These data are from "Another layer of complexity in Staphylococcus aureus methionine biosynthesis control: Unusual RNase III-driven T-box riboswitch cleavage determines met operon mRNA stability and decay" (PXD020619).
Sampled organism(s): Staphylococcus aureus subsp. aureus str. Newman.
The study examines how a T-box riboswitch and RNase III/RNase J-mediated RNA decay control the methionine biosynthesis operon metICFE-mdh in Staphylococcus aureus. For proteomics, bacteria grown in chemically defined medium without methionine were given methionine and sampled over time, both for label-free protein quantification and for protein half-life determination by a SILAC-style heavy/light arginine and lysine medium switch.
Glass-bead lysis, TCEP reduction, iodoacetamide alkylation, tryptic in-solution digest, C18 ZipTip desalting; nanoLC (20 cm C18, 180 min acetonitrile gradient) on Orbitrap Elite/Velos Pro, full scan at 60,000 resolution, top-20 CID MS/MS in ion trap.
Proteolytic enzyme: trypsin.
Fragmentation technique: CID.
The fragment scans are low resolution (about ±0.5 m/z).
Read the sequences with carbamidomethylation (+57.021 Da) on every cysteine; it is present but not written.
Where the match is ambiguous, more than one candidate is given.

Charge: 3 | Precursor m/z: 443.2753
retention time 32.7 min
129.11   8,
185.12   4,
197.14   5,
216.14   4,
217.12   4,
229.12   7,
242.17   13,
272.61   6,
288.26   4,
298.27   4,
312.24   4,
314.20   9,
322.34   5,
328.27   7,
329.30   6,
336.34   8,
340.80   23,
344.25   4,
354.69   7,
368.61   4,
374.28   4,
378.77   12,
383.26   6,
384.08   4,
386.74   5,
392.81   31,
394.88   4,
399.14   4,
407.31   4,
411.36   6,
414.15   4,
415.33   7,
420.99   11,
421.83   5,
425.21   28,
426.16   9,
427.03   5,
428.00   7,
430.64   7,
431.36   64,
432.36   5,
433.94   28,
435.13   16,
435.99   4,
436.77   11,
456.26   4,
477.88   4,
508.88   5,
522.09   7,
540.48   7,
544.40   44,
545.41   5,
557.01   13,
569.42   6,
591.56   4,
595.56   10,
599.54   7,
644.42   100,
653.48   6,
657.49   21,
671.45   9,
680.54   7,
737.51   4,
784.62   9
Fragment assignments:
374.28 y4
431.36 y5
544.40 y6
657.49 y7
557.01 y11++
216.14 b2
344.25 b3
540.48 b5
671.45 b6
336.34 b6++
784.62 b7
392.81 b7++
477.88 b9++
129.11 y1-H2O
432.36 y5 iso1
545.41 y6 iso1
Interpretation: SKKPVMLIGVGAK
Est. probability: 0.99
Mass error: -1.2 ppm | Protein: Pyruvate oxidase (poxB, A0A0H3KIX5) | Species: Staphylococcus aureus | Neutral mass: 1326.804 Da | Order not fixed by the main ion series: S1-K2, P4-V5, V10-K13